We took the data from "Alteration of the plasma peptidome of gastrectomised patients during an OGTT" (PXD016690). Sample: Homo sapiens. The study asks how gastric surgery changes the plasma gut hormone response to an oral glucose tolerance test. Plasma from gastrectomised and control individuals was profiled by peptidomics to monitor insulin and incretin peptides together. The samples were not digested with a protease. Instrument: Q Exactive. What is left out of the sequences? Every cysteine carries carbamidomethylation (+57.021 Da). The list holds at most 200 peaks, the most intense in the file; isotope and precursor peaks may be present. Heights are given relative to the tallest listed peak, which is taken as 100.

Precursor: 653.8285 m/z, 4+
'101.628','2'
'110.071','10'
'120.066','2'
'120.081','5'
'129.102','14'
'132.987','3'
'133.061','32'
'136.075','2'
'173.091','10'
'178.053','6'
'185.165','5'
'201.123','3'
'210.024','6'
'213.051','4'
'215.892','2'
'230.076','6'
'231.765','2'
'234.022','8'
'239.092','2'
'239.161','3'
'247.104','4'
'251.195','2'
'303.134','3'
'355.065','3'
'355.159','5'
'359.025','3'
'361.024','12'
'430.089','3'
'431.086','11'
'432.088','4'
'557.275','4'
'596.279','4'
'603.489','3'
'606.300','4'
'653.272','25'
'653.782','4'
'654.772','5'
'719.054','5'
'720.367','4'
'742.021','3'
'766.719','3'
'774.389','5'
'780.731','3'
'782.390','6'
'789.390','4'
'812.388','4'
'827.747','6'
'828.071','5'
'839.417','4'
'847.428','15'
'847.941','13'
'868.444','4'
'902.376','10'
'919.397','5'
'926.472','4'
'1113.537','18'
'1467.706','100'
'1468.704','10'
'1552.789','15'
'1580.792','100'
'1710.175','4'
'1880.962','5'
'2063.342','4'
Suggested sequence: NGPYRQLFHPEQLITGKEDAANN (confidence 90%)
Mods: none; Calculated monoisotopic mass: 2611.2779 Da; Precursor error: +2.7 ppm; Explained intensity: 62%; From protein: Tubulin alpha-4A chain (TUBA4A, P68366); Location: 80-102; Taxon: Homo sapiens; Measured neutral mass: 2611.285 Da; Residues the ladder does not order: N1-H9, P10-Q12, T15-G16, K17-D19
What each peak is: [(133.061, "y_1"), (247.104, "y_2"), (919.397, "y_9"), (1113.537, "b_9"), (557.275, "b_9++"), (1467.706, "b_12"), (1580.792, "b_13"), (847.428, "b_14++"), (926.472, "b_16++"), (742.021, "b_19+++"), (789.390, "b_21+++"), (230.076, "y_2-NH3"), (902.376, "y_9-NH3"), (812.388, "b_7-NH3"), (782.390, "b_13-NH3++"), (1552.789, "a_13"), (355.159, "int PEQ"), (110.071, "H immonium"), (120.081, "F immonium"), (136.075, "Y immonium"), (1468.704, "b_12 13C")]